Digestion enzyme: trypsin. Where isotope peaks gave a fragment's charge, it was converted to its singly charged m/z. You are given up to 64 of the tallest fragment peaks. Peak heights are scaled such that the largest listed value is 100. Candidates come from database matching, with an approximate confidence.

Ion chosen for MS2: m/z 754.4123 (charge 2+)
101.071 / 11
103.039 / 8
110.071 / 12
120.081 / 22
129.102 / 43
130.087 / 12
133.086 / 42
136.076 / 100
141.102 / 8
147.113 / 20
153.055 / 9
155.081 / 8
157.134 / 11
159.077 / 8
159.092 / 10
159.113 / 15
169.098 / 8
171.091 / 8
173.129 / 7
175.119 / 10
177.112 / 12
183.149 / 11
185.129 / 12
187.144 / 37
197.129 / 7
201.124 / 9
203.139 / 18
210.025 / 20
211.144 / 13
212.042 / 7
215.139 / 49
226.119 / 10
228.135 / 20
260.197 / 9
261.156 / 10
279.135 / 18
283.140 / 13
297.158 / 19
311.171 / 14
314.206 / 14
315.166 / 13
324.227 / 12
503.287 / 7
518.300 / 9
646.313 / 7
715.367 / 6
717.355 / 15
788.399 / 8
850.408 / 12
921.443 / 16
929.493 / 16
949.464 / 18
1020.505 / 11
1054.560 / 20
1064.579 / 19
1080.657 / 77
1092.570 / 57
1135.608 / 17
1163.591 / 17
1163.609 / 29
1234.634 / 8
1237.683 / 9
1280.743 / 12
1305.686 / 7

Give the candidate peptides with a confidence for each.
TLVGFKPDAYAAALA - 99%

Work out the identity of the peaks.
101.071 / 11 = none
103.039 / 8 = none
110.071 / 12 = none
120.081 / 22 = imm F
129.102 / 43 = none
130.087 / 12 = none
133.086 / 42 = none
136.076 / 100 = imm Y
141.102 / 8 = none
147.113 / 20 = none
153.055 / 9 = none
155.081 / 8 = none
157.134 / 11 = none
159.077 / 8 = none
159.092 / 10 = none
159.113 / 15 = none
169.098 / 8 = none
171.091 / 8 = none
173.129 / 7 = none
175.119 / 10 = none
177.112 / 12 = none
183.149 / 11 = none
185.129 / 12 = y2-H2O+
187.144 / 37 = a2+
197.129 / 7 = b2-H2O+
201.124 / 9 = none
203.139 / 18 = y2+
210.025 / 20 = none
211.144 / 13 = none
212.042 / 7 = none
215.139 / 49 = b2+
226.119 / 10 = none
228.135 / 20 = none
260.197 / 9 = none
261.156 / 10 = none
279.135 / 18 = none
283.140 / 13 = none
297.158 / 19 = none
311.171 / 14 = none
314.206 / 14 = b3+
315.166 / 13 = none
324.227 / 12 = none
503.287 / 7 = none
518.300 / 9 = b5+
646.313 / 7 = none
715.367 / 6 = none
717.355 / 15 = none
788.399 / 8 = none
850.408 / 12 = none
921.443 / 16 = none
929.493 / 16 = b9+
949.464 / 18 = none
1020.505 / 11 = none
1054.560 / 20 = none
1064.579 / 19 = a10+
1080.657 / 77 = none
1092.570 / 57 = b10+
1135.608 / 17 = a11+
1163.591 / 17 = none
1163.609 / 29 = b11+
1234.634 / 8 = b12+
1237.683 / 9 = none
1280.743 / 12 = none
1305.686 / 7 = b13+